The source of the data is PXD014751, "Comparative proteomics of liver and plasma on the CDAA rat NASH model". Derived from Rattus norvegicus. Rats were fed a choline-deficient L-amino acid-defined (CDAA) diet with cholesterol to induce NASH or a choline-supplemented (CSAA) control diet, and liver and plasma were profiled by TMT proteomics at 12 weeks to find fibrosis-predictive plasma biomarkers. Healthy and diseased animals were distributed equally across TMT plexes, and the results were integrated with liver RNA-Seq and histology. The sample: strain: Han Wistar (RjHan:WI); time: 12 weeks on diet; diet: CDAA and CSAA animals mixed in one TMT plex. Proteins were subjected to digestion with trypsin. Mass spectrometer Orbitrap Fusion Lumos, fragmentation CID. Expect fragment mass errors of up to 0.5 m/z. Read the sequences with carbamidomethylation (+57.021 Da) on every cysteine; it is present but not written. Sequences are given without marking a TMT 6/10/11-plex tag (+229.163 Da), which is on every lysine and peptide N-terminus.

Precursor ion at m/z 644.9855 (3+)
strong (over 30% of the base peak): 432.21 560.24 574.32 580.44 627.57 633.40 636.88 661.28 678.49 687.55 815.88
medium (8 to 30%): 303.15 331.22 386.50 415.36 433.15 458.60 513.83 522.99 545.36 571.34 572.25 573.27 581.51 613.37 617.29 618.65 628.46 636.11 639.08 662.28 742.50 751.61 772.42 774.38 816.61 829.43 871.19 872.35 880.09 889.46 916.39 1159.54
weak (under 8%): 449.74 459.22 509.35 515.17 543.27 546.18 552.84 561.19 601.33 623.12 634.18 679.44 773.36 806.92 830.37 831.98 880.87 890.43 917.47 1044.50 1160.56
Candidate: TPSQEGSQDLTQEQR
Probability correct: 99%
Next best: none found
Chemical formula: C75[13C]4H130N23[15N]O32; Mass error: -2.1 ppm; Bonds covered: 12 of 14; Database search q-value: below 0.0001; Protein's organism: Rattus norvegicus; Precursor neutral mass: 1931.935 Da
What each peak is:
ion	m/z
y2	303.15
b1	331.22
y3	432.21
y3 iso1	433.15
b7-H2O²⁺	449.74
b7²⁺	458.60
y8²⁺	509.35
b8-H2O²⁺	513.83
b3	515.17
b8²⁺	522.99
y4-NH3	543.27
y9²⁺	552.84
y4	560.24
y4 iso1	561.19
b9-H2O²⁺	571.34
b9²⁺	580.44
b10²⁺	636.88
precursor-H2O³⁺	639.08
y5	661.28
y5 iso1	662.28
b11-H2O²⁺	678.49
b11²⁺	687.55
b12-H2O²⁺	742.50
b12²⁺	751.61
b5	772.42
b5 iso1	773.36
y6	774.38
b13-H2O²⁺	806.92
b13²⁺	815.88
b6	829.43
b6 iso1	830.37
b14²⁺	880.09
y7	889.46
y7 iso1	890.43
b7	916.39
b7 iso1	917.47
b8	1044.50
b9	1159.54
b9 iso1	1160.56